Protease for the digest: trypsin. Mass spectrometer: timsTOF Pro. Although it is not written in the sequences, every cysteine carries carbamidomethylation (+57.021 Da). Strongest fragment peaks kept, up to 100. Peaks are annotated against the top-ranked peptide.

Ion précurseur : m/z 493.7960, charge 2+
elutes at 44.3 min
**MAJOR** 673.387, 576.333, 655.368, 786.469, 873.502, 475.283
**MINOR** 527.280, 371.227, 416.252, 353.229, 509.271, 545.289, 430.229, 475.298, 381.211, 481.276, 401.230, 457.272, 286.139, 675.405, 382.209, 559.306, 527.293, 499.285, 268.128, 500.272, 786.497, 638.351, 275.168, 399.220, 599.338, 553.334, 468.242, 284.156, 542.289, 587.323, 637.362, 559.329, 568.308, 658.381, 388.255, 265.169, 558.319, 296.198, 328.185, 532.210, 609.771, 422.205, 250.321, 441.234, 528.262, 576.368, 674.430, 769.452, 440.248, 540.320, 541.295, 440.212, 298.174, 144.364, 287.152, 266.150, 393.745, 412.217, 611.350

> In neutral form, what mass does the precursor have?
The m/z less the proton mass (1.00728), all multiplied by 2, is 985.577 Da.

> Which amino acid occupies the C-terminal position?
Lysine, i.e. K.

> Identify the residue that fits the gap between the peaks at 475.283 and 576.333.
The spacing comes out at 101.050. That corresponds to threonine (T), residue mass 101.048.

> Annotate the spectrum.
275.168 [y2], 388.255 [y3], 475.283 [y4], 576.333 [y5], 673.387 [y6], 786.469 [y7], 873.502 [y8], 599.338 [b6], 371.227 [y3-NH3], 457.272 [y4-H2O], 558.319 [y5-H2O], 559.306 [y5-NH3], 296.198 [b3-H2O], 268.128 [internal PTS-H2O], 286.139 [internal PTS], 298.174 [internal SIP], 399.220 [internal SIPT], 430.229 [internal TSLQ], 527.280 [internal PTSLQ]

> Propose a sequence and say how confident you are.
ISIPTSLQK
Estimated probability: 99%
Alternative assignments: none found

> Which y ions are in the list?
y2, y3, y4, y5, y6, y7 and y8.

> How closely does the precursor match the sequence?
Calculated m/z 493.7977 implies an error of -3.4 ppm.

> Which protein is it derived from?
Complement component c3a, duplicate 5 (A0A8C2CA72, Cyprinus carpio), residues 292 to 300 (other genes whose proteins hold it: 23).

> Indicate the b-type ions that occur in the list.
b6.